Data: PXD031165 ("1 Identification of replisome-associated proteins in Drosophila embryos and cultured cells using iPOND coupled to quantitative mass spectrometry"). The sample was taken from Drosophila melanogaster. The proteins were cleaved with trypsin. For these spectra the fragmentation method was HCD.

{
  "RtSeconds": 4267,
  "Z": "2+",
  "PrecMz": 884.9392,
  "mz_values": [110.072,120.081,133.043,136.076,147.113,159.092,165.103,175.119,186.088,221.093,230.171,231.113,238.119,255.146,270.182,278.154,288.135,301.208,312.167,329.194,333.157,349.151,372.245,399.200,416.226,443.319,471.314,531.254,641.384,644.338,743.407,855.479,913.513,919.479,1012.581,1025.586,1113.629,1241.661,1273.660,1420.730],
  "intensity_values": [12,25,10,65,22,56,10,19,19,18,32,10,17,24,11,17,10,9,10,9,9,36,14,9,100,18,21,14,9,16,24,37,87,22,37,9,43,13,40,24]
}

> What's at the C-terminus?
It is arginine (R).

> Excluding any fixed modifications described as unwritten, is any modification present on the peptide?
Yes, list carbamidomethylation on C5.

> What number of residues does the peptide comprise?
The peptide has 16 residues.

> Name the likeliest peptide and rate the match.
YGQFC(+57.02)TVGLVIDSGPR [99%]

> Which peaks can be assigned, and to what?
- 416.226: y4
- 913.513: y9
- 136.076: imm(Y)
- 1113.629: y11
- 1273.660: y12
- 1012.581: y10
- 349.151: b3
- 120.081: imm(F)
- 255.146: y2-NH3
- 743.407: y7
- 1420.730: y13
- 186.088: GQ internal
- 175.119: y1
- 221.093: b2
- 644.338: y6
- 531.254: y5
- 270.182: VGL internal
- 312.167: y3-NH3
- 133.043: imm(C(cam))
- 329.194: y3
- 333.157: GQF internal
- 399.200: y4-NH3

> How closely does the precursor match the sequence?
The mass error is +1.4 ppm, as the calculated m/z is 884.9380.

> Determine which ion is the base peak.
m/z 416.226 is due to y4, that is, the last 4 residues (SGPR), charge 1+.

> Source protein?
Mitochondrial-processing peptidase subunit alpha (Mppa, Q7K3W2), residues 111 to 126.

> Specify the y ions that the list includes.
y1, y3, y4, y5, y6, y7, y9, y10, y11, y12 and y13.